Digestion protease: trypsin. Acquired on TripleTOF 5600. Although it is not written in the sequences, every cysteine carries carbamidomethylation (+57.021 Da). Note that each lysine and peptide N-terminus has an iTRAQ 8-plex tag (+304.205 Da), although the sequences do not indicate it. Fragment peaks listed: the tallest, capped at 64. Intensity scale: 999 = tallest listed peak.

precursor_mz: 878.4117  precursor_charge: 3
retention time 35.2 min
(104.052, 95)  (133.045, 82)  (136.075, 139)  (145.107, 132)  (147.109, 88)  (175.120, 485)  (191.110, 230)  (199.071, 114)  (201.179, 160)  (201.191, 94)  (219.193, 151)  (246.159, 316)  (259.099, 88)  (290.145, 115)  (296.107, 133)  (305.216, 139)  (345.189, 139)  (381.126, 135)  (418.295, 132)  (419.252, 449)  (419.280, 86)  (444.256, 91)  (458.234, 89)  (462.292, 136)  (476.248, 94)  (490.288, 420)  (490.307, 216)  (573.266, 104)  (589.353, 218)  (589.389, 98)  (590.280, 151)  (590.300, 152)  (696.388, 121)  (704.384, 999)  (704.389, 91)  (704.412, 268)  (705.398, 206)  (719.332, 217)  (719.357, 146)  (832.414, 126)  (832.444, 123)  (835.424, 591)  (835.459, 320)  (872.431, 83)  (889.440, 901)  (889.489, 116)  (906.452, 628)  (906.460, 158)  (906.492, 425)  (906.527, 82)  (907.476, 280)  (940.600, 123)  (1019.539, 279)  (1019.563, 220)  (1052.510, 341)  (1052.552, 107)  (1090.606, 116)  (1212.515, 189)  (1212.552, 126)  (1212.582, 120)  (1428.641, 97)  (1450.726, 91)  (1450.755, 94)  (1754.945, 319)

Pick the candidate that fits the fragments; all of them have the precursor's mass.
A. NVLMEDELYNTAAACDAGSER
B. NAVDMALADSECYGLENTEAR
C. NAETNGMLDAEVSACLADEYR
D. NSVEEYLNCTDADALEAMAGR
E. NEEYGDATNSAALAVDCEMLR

The answer is NAVDMALADSECYGLENTEAR, option B. b and y ions matched to peaks: 2 for A, 17 for B, 3 for C, 2 for D and 2 for E.

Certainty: 99%
Marked peaks:
y1	175.120
y2	246.159
y4	476.248
y5	590.280
y6	719.332
y7	832.414
y8	889.440
y9	1052.510
y10	1212.515
b1	419.252
b2	490.288
b3	589.353
b4	704.389
b5	835.424
b6	906.460
b7	1019.539
b8	1090.606
y4-H2O	458.234
y5-NH3	573.266
a2	462.292
Imm-M	104.052
Imm-Y	136.075